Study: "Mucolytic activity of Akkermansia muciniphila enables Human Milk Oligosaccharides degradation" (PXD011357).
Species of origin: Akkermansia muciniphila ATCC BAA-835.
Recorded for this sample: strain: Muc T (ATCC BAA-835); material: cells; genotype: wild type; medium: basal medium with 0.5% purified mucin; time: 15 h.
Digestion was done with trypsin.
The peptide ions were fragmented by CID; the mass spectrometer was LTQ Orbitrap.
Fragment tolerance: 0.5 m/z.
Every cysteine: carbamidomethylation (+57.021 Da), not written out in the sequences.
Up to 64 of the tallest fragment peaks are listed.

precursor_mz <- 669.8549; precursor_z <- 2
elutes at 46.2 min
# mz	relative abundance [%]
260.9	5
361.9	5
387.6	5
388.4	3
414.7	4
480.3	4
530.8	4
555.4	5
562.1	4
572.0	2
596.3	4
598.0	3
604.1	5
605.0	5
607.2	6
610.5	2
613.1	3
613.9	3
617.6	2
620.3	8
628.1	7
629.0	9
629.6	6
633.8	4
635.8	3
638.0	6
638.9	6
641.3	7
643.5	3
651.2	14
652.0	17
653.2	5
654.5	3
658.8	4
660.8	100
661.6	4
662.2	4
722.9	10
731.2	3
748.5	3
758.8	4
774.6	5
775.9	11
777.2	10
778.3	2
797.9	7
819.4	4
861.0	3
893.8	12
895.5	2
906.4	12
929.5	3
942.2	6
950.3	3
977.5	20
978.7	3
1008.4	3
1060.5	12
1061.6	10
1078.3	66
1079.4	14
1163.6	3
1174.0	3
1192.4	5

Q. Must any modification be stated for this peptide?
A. Yes, the peptide carries oxidation on M2.

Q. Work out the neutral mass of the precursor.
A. Using (m/z − 1.00728) × 2, the mass is 1337.695 Da.

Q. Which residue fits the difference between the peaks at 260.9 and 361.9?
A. Observed difference: 101.0. Matching residue: threonine (T). Residue mass: 101.0.

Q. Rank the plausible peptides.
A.
- LM[Oxidation]TAEDFLAALK: 0.99

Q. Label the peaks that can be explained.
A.
b2 260.9
b3 361.9
b5 562.1
parent-H2O 2+ 660.8
y6 662.2
y7 777.2
y7 M+1 778.3
y8 906.4
y9 977.5
y9 M+1 978.7
b9 1008.4
y10-H2O 1060.5
y10-H2O M+1 1061.6
y10 1078.3
b11 1192.4